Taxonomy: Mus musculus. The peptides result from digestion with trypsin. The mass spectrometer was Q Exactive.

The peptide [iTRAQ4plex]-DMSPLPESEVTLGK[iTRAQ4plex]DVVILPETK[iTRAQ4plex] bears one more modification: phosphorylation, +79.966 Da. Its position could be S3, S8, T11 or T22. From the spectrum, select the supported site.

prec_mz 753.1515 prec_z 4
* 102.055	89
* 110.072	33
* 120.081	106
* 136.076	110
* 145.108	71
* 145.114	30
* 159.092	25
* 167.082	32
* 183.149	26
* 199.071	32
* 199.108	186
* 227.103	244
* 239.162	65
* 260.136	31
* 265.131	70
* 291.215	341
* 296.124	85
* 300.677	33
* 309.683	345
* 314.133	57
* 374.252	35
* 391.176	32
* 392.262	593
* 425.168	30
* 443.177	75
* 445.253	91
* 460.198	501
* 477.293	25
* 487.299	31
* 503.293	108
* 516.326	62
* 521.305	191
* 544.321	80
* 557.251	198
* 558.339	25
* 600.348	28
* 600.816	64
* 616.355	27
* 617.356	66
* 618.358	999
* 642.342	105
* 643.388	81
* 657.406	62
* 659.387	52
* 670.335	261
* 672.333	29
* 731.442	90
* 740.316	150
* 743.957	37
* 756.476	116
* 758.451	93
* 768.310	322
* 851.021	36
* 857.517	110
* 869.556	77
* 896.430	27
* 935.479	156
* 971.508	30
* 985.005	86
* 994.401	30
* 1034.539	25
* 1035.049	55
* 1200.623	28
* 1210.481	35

Site assignment: S3 ([iTRAQ4plex]-DMS[Phospho]PLPESEVTLGK[iTRAQ4plex]DVVILPETK[iTRAQ4plex]). What is seen for b5 at 768.310 and b7 at 994.401 fits S3 and does not fit S8. The ion evidence from b5 at 768.310, y13++ at 851.021 and b9 at 1210.481 matches a modified S3 and not a modification on T11. Localization to S3 is in line with y4++ at 309.683, y2 at 392.262 and y4 at 618.358; localization to T22 is not.

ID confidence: almost certain, 99%
Fragment ions:
102.06  Imm-E
145.11  intact tag
199.11  int(PE-CO)
227.10  int(PE)
260.14  b1
291.22  y1
296.12  int(PES-H2O)
300.68  y4-H2O++
309.68  y4++
314.13  int(PES)
374.25  y2-H2O
391.18  b2
392.26  y2
443.18  int(PESE)
445.25  int(GK[iTRAQ4plex]D)
460.20  b3-H3PO4
487.30  int(K[iTRAQ4plex]DV)
503.29  y3-H2O
521.31  y3
544.32  int(GK[iTRAQ4plex]DV)
557.25  b4-H3PO4
558.34  int(LGK[iTRAQ4plex]D)
600.35  y4-H2O
618.36  y4
670.34  b5-H3PO4
731.44  y5
740.32  a5
743.96  y11++
768.31  b5
851.02  y13++
896.43  b7-H3PO4
935.48  b15-H3PO4++
985.01  b16-H3PO4++
994.40  b7
1034.54  b17-H3PO4++
1035.05  b17-H3PO4++ M+1
1210.48  b9